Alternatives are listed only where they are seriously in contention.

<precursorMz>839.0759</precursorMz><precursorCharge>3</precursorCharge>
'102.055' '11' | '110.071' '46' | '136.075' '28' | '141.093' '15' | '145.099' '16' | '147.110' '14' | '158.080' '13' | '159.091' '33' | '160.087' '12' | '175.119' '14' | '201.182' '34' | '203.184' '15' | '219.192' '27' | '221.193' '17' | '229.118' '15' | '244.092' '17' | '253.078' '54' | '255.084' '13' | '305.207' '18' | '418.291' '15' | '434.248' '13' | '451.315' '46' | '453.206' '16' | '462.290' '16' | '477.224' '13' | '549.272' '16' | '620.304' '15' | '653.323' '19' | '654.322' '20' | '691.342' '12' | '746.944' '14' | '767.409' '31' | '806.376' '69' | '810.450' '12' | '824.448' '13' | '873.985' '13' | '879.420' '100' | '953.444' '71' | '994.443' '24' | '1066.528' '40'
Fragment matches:
- 102.055: immonium E
- 136.075: immonium Y
- 434.248: b1
- 453.206: y3
- 549.272: b2
- 620.304: b3
- 653.323: y5
- 691.342: b4
- 806.376: b5
- 879.420: y7
- 953.444: b6
- 994.443: y8
- 1066.528: b7
Top candidate: [+304.2054]-EDAADFIIDQVDPESIRDY - secure, 99%
Precursor error: -0.4 ppm | Share of listed intensity explained: 43% | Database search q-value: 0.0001 | Source protein: Aminopeptidase NAALADL1 (C7M84_003070, A0A423TP75) | Residues: 36-54 | Order not fixed by the main ion series: I8-V11, P13-E14, S15-I16, R17-Y19

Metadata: The sample originates from Penaeus vannamei. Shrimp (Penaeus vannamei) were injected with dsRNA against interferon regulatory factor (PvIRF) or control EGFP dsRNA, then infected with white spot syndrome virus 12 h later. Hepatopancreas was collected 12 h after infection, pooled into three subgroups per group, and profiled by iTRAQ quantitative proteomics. Digestion: trypsin. Measurements were performed with Q Exactive HF as the instrument.